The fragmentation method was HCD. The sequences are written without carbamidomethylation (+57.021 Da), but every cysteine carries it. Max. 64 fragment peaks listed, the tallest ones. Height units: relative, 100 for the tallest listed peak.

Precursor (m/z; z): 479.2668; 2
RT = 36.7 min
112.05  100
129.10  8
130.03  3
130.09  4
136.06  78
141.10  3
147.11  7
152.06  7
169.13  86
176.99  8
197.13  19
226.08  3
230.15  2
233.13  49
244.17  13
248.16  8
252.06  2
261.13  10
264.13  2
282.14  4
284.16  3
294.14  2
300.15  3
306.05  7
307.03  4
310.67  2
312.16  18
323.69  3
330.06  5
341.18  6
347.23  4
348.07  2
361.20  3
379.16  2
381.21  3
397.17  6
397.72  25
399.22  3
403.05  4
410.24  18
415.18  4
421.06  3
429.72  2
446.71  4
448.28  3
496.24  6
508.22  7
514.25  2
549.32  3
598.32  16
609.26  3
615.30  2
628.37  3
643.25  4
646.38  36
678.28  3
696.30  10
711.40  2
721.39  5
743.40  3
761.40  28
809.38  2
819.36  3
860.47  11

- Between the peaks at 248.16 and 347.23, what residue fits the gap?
  The observed gap, 99.07, agrees with the residue mass of valine (V), 99.07.

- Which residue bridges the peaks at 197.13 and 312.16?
  That is a gap of 115.03, so it matches aspartate (D) (residue mass 115.03).

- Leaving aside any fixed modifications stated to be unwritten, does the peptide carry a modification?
  Negative.

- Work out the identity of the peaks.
  147.11 → y_1
248.16 → y_2
347.23 → y_3
448.28 → y_4
549.32 → y_5
646.38 → y_6
323.69 → y_6++
761.40 → y_7
860.47 → y_8
197.13 → b_2
312.16 → b_3
129.10 → y_1-H2O
130.09 → y_1-NH3
230.15 → y_2-H2O
628.37 → y_6-H2O
743.40 → y_7-H2O
294.14 → b_3-H2O
169.13 → a_2
284.16 → a_3
282.14 → internal-PTT-H2O
300.15 → internal-PTT
399.22 → internal-PTTV
415.18 → internal-DPTT

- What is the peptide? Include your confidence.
  PVDPTTVTK (0.99)

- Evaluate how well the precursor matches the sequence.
  theoretical_mz=479.2662; error=+1.2 ppm.

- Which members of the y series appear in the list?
  y1, y2, y3, y4, y5, y6, y7 and y8.

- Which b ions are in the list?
  b2 and b3.

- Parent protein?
  Pericentriolar material 1 protein (PCM1, Q15154), residues 1267 to 1275.